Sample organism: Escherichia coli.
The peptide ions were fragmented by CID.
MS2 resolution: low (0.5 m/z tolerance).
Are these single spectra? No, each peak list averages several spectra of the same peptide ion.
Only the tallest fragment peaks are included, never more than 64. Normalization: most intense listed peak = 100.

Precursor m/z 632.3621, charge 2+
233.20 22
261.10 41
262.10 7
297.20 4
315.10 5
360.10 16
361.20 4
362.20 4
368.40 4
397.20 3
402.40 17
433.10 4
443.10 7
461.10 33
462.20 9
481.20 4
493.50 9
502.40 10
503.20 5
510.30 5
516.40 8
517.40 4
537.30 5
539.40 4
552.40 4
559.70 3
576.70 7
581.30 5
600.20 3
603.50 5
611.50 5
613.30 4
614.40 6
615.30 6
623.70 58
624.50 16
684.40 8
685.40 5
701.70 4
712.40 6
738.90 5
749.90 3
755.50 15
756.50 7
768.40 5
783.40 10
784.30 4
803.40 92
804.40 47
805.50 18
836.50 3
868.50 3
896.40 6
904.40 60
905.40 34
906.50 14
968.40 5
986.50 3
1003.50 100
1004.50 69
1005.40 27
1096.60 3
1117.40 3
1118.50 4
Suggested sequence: FIVTPPLFAMK
Estimated probability: 99%
Monoisotopic mass: 1262.7097 Da
Matched intensity: 69%
Cleavages seen: 5 of 10
Identified fragments: [(233.20, "a2"), (261.10, "b2"), (360.10, "b3"), (361.20, "b3 M+1"), (402.40, "y7^2+"), (443.10, "b4-H2O"), (461.10, "b4"), (462.20, "b4 M+1"), (502.40, "y9^2+"), (623.70, "precursor-H2O^2+"), (768.40, "b7"), (803.40, "y7"), (804.40, "y7 M+1"), (904.40, "y8"), (905.40, "y8 M+1"), (968.40, "b9-H2O"), (1003.50, "y9"), (1004.50, "y9 M+1"), (1117.40, "b10")]